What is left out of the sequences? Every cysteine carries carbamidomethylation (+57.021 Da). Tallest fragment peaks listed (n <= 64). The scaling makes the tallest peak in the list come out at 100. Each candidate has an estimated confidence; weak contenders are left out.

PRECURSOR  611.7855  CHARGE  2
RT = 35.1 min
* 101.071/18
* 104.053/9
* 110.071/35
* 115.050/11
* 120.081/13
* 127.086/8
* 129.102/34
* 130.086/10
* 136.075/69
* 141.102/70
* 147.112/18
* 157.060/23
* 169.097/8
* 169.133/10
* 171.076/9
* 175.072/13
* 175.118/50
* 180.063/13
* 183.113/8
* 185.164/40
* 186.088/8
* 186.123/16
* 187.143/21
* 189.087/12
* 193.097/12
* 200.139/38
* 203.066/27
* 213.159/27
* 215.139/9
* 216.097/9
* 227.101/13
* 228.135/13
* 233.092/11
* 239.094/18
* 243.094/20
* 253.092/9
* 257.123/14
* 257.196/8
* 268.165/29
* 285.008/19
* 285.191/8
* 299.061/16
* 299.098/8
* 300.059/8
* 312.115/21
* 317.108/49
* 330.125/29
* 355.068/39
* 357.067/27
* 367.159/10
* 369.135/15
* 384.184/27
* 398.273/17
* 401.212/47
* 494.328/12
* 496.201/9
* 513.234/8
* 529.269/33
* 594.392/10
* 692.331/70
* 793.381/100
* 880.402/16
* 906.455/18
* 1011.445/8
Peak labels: immonium Q at 101.071; immonium Y at 136.075; a2 at 175.072; y1 at 175.118; b2 at 203.066; b3-H2O at 299.098; b3 at 317.108; y3-NH3 at 384.184; y3 at 401.212; y4 at 529.269; y5 at 692.331; y6 at 793.381; y7 at 906.455
Match: SDNLTYQPER
ID confidence: 0.99
Alternative assignments: n/a
PTMs: none
Formula: C51H79N15O20
Intensity explained: 38%
Backbone bonds with an ion: 7 of 9
Precursor neutral mass: 1221.556 Da

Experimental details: enzyme=trypsin. Instrument: Q Exactive, HCD.